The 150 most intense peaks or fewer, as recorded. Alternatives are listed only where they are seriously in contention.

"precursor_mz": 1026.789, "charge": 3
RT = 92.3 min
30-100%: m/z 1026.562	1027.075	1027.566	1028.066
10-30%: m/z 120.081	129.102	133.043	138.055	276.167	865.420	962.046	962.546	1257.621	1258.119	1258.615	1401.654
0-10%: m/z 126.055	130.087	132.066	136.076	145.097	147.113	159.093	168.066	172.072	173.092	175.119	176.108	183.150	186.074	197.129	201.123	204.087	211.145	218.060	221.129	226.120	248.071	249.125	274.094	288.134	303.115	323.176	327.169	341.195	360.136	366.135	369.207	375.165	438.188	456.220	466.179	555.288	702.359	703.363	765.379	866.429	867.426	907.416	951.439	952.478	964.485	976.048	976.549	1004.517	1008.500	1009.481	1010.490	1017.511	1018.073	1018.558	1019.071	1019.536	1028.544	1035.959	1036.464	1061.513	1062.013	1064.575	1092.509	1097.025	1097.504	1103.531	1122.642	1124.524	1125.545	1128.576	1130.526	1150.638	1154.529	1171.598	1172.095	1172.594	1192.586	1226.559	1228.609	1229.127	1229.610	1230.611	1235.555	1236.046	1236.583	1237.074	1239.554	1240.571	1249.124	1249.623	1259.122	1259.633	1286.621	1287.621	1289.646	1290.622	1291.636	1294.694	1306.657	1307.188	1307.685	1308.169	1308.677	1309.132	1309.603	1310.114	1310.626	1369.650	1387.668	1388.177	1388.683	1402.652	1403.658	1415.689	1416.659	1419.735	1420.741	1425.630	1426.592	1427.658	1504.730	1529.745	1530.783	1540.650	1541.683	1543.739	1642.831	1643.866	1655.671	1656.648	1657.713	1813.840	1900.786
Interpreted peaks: y1 +K at 147.113; y3 +GH at 341.195; y4 +D at 456.220; y5 +V at 555.288; y6 +F at 702.359; y7 +Y at 865.420; y8 +V at 964.485; y9 +C(cam) at 1124.524; y10 +D at 1239.554; y12 +GE at 1425.630; y13 +D at 1540.650; y14 +N(deam) at 1655.671; y17 +SSA at 1900.786; y19^2+ +GL at 1035.959; b2 +TA at 173.092; b9 at 1008.500; y1-H2O at 129.102; y1-NH3 at 130.087; a2 at 145.097; int AC(cam)SF at 466.179; immonium F at 120.081; immonium C(cam) at 133.043; immonium Y at 136.076; y6 isotope at 703.363; y7 isotope at 866.429; y7 2nd isotope at 867.426; y19^2+ isotope at 1036.464
Best hit: TAC(cam)SFQSLLGLSSAN(deam)DGEDC(cam)VYFVDGHK
Conf.: fairly high
Modified residues: carbamidomethylation on C3, deamidation on N15 and carbamidomethylation on C20 | Explained intensity: 17% | Backbone bonds with an ion: 15 of 27 | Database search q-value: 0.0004 | From protein: Angiotensinogen (agt, A0A8C4E112) | Protein's organism: Dicentrarchus labrax | Neutral mass: 3077.345 Da | Residues the ladder does not order: T1-A2, C3-L9, G10-L11, S12-A14, G17-E18, G26-H27

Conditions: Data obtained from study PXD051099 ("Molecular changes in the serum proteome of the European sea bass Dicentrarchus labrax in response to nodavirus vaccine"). The material is from Dicentrarchus labrax. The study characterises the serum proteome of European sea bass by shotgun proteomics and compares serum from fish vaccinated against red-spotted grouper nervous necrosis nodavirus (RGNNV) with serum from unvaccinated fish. Sample conditions: material: blood serum. Protein cleavage by trypsin. The instrument in this experiment was Orbitrap Exploris 480.